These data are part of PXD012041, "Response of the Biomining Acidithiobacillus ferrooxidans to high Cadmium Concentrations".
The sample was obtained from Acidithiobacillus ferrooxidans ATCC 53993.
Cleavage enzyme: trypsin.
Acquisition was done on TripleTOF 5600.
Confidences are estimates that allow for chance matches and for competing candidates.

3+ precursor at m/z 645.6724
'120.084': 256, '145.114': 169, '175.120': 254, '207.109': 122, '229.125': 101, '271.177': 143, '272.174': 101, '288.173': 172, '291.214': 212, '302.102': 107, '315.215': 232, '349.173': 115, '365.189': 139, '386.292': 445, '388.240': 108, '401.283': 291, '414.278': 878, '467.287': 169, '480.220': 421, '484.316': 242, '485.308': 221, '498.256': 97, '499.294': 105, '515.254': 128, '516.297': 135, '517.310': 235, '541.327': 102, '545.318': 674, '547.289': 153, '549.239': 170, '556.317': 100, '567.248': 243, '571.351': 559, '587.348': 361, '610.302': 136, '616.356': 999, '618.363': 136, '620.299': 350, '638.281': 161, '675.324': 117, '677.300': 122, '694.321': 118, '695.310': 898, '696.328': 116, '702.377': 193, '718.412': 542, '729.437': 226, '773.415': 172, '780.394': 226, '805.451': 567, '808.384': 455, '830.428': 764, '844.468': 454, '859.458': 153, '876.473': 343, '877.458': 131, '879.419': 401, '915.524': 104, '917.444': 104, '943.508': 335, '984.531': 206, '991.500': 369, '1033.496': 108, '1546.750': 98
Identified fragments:
y1 +R: 175.120
y3 +LL: 401.283
y5 +AD: 587.348
y6 +D: 702.377
y7 +A: 773.415
y8 +G: 830.428
y9 +L: 943.508
b2 +(itraq4)-GY: 365.189
b3 +D: 480.220
b4 +S: 567.248
b5 +A: 638.281
b6 +G: 695.310
b7 +L: 808.384
b8 +A: 879.419
y2-NH3: 271.177
y4-NH3: 499.294
b4-H2O: 549.239
b6-H2O: 677.300
a7: 780.394
Peptide matches:
1. (itraq4)-GYDSAGLAILGADADLLR (very strong, 99%)
PTMs: an iTRAQ 4-plex tag on the N-terminus
Molecular formula: C82[13C]3H139N22[15N]O28
Monoisotopic mass: 1934.0231 Da
Mass error: -14.3 ppm
Backbone bonds with an ion: 14 of 17
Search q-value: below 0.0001
Protein match: Glutamine--fructose-6-phosphate aminotransferase [isomerizing] (glmS, B7JB81)
Position in protein: 28-45
Measured neutral mass: 1933.995 Da
Order not shown by the fragments: G1-Y2, A14-D15